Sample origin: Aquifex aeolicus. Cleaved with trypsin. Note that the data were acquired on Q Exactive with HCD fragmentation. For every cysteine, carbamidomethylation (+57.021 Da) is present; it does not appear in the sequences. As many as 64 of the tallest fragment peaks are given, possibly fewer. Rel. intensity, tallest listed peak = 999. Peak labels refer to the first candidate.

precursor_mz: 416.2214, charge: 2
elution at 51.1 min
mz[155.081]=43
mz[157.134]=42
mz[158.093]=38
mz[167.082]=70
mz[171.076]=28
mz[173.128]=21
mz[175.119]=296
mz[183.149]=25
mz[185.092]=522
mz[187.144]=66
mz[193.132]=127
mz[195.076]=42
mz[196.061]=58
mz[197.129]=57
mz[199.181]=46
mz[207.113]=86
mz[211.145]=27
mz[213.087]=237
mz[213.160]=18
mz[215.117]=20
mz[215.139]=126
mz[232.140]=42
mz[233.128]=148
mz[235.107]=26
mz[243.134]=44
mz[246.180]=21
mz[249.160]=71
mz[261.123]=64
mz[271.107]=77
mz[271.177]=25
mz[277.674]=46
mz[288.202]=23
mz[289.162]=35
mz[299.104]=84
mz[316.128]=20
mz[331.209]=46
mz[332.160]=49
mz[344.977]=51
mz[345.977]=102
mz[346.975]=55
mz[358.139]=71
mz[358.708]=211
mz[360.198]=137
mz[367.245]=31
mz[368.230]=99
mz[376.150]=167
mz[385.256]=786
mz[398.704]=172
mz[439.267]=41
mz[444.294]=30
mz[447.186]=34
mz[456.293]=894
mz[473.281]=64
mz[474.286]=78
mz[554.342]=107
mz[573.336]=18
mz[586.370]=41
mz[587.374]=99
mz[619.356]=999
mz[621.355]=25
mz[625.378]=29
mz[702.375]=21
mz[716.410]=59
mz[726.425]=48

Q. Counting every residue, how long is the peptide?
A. It has 7 residues.

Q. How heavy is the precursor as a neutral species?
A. Mass (neutral) 830.428 Da, computed as (m/z − 1.00728) × 2.

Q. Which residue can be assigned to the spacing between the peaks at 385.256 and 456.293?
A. They sit 71.037 apart, and that matches alanine (A) (residue mass 71.037).

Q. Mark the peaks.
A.
175.119 → y1 +R
288.202 → y2 +I
385.256 → y3 +P
456.293 → y4 +A
619.356 → y5 +Y
716.410 → y6 +P
358.708 → y6 2+
213.087 → b2 +DP
376.150 → b3 +Y
447.186 → b4 +A
158.093 → y1-NH3
271.177 → y2-NH3
367.245 → y3-H2O
368.230 → y3-NH3
439.267 → y4-NH3
195.076 → b2-H2O
358.139 → b3-H2O
185.092 → a2
183.149 → internal-PI-CO
207.113 → internal-YA-CO
211.145 → internal-PI
233.128 → internal-PY-CO
235.107 → internal-YA
261.123 → internal-PY
332.160 → internal-PYA

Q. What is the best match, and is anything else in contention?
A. DPYAPIR - 0.99
Likely also present: EILIAGGR/2 at m/z 414.75, with y2 232.140, b2 243.134, y3 289.162, y4 360.198, y5 473.281, y6 586.370